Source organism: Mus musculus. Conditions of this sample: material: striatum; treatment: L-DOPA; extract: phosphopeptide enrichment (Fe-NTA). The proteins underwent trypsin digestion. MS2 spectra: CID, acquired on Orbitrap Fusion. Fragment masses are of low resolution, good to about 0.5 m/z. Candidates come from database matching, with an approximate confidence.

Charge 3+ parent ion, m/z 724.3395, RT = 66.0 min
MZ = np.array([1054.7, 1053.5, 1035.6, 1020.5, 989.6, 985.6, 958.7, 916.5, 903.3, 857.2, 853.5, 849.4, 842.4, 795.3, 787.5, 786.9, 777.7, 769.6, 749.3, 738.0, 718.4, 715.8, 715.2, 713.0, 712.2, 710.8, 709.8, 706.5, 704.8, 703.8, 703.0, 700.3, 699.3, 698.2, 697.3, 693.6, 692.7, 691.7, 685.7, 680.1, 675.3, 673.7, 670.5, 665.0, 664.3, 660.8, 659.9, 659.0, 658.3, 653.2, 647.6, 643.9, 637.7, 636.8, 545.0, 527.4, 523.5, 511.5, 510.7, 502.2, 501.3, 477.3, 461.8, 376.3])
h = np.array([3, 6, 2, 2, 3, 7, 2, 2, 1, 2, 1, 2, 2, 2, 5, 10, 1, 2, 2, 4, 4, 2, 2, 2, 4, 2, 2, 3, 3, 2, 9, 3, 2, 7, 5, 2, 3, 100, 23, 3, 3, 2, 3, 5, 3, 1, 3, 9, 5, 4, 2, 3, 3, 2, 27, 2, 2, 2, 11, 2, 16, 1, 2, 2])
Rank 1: (tmt)-TST(ph)PVRS(ph)PGGSTMM(ox)K(tmt), probability 55%; or (tmt)-TS(ph)TPVRS(ph)PGGSTMM(ox)K(tmt), probability 15%; or (tmt)-TST(ph)PVRS(ph)PGGSTM(ox)MK(tmt), probability 15%; or (tmt)-T(ph)STPVRS(ph)PGGSTMM(ox)K(tmt), probability 15%
The fragments leave the site open.
Annotation under the best match:
b(3)-H3PO4: 501.3
b(3)-H3PO4 iso1: 502.2
b(7)-H3PO4(2+): 510.7
prec-H3PO4(3+): 691.7
b(5)-H3PO4: 697.3
y(12)-H3PO4(2+): 738.0
y(12)(2+): 786.9
b(5): 795.3
b(7)-H3PO4: 1020.5
y(8): 1053.5
y(8) iso1: 1054.7